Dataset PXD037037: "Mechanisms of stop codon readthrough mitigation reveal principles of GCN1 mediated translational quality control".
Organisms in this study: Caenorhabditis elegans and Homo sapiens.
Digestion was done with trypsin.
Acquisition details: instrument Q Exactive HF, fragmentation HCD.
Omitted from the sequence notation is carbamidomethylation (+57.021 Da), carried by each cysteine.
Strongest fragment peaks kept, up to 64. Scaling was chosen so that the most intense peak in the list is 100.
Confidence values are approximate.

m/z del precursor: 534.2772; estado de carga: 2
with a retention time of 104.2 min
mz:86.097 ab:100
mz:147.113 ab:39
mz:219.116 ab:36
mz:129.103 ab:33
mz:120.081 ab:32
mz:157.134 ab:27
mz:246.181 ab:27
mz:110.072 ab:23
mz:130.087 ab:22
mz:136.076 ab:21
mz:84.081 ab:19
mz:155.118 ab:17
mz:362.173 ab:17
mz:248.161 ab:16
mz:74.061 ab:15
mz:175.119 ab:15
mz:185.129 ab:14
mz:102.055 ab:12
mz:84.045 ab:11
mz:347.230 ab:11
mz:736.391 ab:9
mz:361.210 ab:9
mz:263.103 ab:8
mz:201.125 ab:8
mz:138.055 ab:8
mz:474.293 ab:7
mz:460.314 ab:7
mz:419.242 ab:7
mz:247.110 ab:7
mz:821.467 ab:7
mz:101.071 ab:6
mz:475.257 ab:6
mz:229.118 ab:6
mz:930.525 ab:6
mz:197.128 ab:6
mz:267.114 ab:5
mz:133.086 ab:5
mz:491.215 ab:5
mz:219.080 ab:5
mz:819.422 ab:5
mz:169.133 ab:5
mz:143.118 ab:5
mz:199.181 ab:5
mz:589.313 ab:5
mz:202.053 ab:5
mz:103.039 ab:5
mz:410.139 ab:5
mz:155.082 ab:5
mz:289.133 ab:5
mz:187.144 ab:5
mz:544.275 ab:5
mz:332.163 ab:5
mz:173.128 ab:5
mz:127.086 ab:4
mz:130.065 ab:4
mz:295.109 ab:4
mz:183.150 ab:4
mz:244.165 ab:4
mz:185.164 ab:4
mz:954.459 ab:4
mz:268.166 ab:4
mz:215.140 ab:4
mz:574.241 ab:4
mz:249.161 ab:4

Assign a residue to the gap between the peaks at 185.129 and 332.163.
Gap of 147.034 observed, consistent with residue mass 147.035 for methionine (M) with oxidation.

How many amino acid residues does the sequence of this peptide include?
It has 9 residues.

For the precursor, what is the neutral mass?
Neutral mass = 2 × (m/z − 1.00728) = 1066.540 Da.

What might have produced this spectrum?
LAM[+15.9949]FDIDVK
Conf.: 0.99

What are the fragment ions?
84.081 imm. K-17, 86.097 imm. L/I, 120.081 imm. F, 129.103 y(1)-18, 130.087 y(1)-17, 147.113 y(1), 157.134 a(2), 185.129 b(2), 201.125 internal DI-28, 219.080 internal AM[+15.9949], 229.118 internal DI, 246.181 y(2), 263.103 internal FD, 268.166 b(3)-64, 295.109 internal M[+15.9949]F, 332.163 b(3), 361.210 y(3), 410.139 internal M[+15.9949]FD, 474.293 y(4), 491.215 internal FDID, 589.313 y(5), 736.391 y(6), 819.422 y(7)-64, 954.459 y(8)

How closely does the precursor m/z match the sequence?
The calculated value is m/z 534.2757, and the resulting error is +2.8 ppm.